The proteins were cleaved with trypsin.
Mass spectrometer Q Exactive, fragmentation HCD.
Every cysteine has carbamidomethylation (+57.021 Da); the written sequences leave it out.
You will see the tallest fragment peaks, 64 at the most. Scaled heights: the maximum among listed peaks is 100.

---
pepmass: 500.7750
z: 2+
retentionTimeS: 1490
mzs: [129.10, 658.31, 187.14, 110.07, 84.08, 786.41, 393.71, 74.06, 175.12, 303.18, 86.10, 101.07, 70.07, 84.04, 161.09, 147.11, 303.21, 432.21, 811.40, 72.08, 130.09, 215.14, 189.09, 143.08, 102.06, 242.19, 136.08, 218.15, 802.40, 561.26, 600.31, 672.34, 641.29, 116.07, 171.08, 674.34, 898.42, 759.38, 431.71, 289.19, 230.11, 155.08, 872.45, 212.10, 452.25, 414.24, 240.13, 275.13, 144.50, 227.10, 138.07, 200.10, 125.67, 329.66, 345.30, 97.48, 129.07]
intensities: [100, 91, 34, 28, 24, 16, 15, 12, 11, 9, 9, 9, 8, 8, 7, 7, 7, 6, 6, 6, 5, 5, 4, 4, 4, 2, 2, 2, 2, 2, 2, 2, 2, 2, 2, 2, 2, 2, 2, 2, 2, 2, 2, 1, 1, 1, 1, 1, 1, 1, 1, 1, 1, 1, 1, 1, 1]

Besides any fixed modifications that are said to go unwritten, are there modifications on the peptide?
None to report.

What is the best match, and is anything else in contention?
1. TLKPEEQR - secure, 99%

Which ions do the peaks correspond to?
y5 = 658.31, a2 = 187.14, imm. K-NH3 = 84.08, y6 = 786.41, y6++ = 393.71, a1 = 74.06, y1 = 175.12, y2 = 303.18, imm. L/I = 86.10, imm. Q = 101.07, imm. P = 70.07, imm. E-H2O = 84.04, y3 = 432.21, b2 = 215.14, imm. E = 102.06, LK internal = 242.19, y4 = 561.26, y5-NH3 = 641.29, PE internal = 227.10, y5++ = 329.66

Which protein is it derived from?
Plectin (Plec, Q9QXS1), residues 1061 to 1068.

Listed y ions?
y1, y2, y3, y4, y5 and y6.

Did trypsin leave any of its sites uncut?
No missed cleavages.